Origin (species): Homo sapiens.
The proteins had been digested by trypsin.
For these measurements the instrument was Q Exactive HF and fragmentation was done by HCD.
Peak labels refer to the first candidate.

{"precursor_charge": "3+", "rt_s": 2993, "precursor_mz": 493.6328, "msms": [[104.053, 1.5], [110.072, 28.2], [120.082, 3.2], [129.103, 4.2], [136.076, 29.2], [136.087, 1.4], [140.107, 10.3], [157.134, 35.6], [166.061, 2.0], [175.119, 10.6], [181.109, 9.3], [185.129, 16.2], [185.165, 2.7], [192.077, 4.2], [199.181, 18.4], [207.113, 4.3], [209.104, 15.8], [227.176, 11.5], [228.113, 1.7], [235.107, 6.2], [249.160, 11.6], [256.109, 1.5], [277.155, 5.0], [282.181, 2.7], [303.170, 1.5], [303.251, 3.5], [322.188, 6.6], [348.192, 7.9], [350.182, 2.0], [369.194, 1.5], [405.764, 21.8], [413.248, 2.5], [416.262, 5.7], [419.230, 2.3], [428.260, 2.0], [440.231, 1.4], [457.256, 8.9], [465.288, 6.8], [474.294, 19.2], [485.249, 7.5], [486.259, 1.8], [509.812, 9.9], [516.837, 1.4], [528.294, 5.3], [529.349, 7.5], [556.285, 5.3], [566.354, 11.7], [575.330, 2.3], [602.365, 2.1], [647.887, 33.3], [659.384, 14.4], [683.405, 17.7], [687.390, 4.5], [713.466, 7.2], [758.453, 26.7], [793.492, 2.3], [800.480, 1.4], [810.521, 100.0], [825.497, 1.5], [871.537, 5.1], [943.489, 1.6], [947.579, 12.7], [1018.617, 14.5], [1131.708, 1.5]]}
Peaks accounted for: {"175.119": "y1", "416.262": "y3", "529.349": "y4", "713.466": "y5", "810.521": "y6", "405.764": "y6^2+", "947.579": "y7", "474.294": "y7^2+", "1018.617": "y8", "509.812": "y8^2+", "1131.708": "y9", "566.354": "y9^2+", "647.887": "y10^2+", "683.405": "y11^2+", "185.129": "b2", "348.192": "b3", "793.492": "y6-17", "157.134": "a2", "181.109": "internal-AH-28", "207.113": "internal-AY-28", "209.104": "internal-AH", "235.107": "internal-AY", "249.160": "internal-YI-28", "277.155": "internal-YI", "282.181": "internal-PK(prop)", "322.188": "internal-IAH", "419.230": "internal-AYIA", "485.249": "internal-YIAH", "110.072": "immonium H", "136.076": "immonium Y"}
Match: LAYIAHPK(prop)LGK(prop)R, probability 90%
Theoretical neutral mass: 1477.8769 Da
Error: -0.2 ppm
Stretches of unproven order: G10-K11